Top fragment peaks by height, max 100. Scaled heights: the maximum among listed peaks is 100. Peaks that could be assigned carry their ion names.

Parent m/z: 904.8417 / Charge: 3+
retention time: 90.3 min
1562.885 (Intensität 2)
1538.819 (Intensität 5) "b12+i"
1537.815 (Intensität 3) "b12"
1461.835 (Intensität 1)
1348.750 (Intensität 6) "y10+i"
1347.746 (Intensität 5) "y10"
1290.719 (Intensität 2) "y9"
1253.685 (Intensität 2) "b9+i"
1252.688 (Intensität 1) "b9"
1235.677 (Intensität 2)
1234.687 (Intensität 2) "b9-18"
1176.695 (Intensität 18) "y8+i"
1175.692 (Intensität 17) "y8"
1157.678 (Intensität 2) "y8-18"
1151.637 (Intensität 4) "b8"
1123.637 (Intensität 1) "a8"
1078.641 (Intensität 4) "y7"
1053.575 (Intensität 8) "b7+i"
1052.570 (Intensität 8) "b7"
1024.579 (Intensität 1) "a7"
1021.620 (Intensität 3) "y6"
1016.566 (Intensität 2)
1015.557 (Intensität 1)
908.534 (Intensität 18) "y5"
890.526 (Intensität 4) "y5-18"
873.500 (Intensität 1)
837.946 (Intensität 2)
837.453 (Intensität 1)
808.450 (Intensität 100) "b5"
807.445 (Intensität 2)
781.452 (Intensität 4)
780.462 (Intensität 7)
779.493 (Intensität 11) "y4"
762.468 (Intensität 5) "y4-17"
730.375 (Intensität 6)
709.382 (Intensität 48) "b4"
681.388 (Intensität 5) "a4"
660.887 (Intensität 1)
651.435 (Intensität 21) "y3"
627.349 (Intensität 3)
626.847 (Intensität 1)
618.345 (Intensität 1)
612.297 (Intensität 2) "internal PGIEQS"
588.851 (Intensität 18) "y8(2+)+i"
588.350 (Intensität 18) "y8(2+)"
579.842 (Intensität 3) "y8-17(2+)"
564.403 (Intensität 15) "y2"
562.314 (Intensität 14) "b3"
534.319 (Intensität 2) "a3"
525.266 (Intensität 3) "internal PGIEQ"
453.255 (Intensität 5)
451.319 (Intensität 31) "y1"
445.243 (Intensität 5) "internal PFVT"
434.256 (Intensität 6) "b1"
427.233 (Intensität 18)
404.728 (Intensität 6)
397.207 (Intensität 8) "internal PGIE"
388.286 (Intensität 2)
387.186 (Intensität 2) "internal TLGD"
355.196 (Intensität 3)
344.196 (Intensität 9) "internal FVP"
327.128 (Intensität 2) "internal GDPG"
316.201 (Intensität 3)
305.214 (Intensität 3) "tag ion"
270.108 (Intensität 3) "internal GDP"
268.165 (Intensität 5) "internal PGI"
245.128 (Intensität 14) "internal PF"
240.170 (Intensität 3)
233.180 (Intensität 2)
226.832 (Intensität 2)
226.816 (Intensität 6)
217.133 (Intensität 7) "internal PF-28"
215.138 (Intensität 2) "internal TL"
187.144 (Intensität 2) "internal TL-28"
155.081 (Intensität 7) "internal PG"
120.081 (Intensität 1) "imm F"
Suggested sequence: (tmtpro)-EGAFVPFVTLGDPGIEQSLK(tmtpro), probability 0.99
Monoisotopic mass: 2711.5031 Da
Mass error: +0.1 ppm
Intensity explained: 85%
Backbone bonds with an ion: 17 of 19
Residues whose order the peaks leave open: G2-A3, P6-F7

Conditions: The proteins had been digested by trypsin. Acquired on Orbitrap Fusion Lumos.